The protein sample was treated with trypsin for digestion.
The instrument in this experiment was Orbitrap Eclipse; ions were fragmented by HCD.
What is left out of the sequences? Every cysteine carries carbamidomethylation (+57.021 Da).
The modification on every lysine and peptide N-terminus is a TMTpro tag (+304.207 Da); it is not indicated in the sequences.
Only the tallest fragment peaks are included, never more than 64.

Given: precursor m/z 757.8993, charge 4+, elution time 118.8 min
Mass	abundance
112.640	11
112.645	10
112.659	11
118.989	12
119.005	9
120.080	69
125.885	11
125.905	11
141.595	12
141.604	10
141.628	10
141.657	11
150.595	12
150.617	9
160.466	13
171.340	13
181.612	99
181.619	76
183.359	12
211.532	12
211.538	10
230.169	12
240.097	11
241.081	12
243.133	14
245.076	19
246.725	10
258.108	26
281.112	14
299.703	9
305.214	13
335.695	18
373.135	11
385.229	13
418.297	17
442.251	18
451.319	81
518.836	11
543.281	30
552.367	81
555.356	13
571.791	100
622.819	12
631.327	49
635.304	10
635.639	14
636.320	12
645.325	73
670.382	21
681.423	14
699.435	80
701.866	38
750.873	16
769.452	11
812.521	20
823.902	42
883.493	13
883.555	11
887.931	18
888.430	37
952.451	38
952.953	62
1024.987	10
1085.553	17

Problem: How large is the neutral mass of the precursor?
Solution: First m/z − 1.00728, then × 4: 3027.568 Da.

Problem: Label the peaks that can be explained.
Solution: immonium F (120.080), internal EQ-H2O (240.097), internal EL (243.133), internal DE (245.076), internal EQ (258.108), whole tag (305.214), b3^2 (335.695), internal DEQ (373.135), b4^2 (385.229), b1 (418.297), b5^2 (442.251), y1 (451.319), b7^2 (543.281), y2 (552.367), b2 (555.356), b8^2 (571.791), b9-H2O^2 (636.320), b9^2 (645.325), b3 (670.382), y3-H2O (681.423), y3 (699.435), b10^2 (701.866), b11-NH3^2 (750.873), b4 (769.452), y4 (812.521), b12^2 (823.902), b5 (883.493), y5 (883.555), b13^2 (887.931), b13^2+i (888.430), b14^2 (952.451), b14^2+i (952.953), b7 (1085.553)

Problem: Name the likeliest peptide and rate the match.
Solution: LHDVNSDGFLDEQELEALFTK, 99%

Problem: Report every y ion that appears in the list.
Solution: y1, y2, y3, y4 and y5.

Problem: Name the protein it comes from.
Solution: Nucleobindin-2 (NUCB2, P80303), residues 252 to 272.